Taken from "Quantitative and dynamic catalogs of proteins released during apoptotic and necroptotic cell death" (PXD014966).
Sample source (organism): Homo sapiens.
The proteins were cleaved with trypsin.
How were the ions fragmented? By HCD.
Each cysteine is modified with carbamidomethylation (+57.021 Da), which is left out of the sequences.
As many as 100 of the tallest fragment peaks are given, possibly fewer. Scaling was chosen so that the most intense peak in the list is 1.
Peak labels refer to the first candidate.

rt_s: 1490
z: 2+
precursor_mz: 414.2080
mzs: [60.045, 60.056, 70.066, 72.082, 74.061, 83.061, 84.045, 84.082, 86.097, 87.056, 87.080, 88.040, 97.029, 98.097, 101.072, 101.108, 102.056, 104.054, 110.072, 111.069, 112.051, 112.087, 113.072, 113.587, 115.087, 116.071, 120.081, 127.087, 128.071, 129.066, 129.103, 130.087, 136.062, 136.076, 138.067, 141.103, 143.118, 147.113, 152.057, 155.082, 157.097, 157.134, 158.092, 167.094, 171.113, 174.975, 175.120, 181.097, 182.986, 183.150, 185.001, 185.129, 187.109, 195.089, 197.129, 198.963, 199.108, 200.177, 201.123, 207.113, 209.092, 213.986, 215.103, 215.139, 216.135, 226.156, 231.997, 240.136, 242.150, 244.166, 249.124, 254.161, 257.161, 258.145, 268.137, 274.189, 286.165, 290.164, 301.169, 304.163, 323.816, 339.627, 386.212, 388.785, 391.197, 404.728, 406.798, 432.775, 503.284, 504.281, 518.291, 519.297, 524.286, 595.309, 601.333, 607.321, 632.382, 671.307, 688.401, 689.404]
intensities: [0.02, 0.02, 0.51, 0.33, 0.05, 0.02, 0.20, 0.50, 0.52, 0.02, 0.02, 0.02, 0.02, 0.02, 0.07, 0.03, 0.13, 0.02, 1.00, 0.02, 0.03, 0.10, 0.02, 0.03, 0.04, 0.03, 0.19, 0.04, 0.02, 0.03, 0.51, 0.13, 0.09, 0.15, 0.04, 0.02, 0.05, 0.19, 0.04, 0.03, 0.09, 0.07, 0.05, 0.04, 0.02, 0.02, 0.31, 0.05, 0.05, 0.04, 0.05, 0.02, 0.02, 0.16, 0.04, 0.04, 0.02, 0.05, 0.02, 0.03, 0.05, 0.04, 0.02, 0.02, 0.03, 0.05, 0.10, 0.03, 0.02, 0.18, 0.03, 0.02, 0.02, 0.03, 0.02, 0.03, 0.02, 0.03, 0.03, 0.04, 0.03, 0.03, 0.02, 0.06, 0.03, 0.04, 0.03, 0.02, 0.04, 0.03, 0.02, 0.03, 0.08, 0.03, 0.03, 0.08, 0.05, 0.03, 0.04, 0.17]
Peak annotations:
m/z 175.120: y1
m/z 274.189: y2
m/z 524.286: y4
m/z 157.097: b2
m/z 158.092: y1-NH3
m/z 257.161: y2-NH3
m/z 607.321: y5-CH4SO
m/z 240.136: b3-CH4SO
m/z 129.103: a2
m/z 60.045: imm. S
m/z 72.082: imm. V
m/z 104.054: imm. M
m/z 112.087: imm. R-NH3
m/z 136.076: imm. Y
Putative peptide: GVM[+15.9949]SYVR, highly likely
Theoretical neutral mass: 826.4007 Da
Bond coverage: 4 of 6
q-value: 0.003
Species: Homo sapiens
Measured neutral mass: 826.401 Da
Order taken from the database: G1-V2, S4-Y5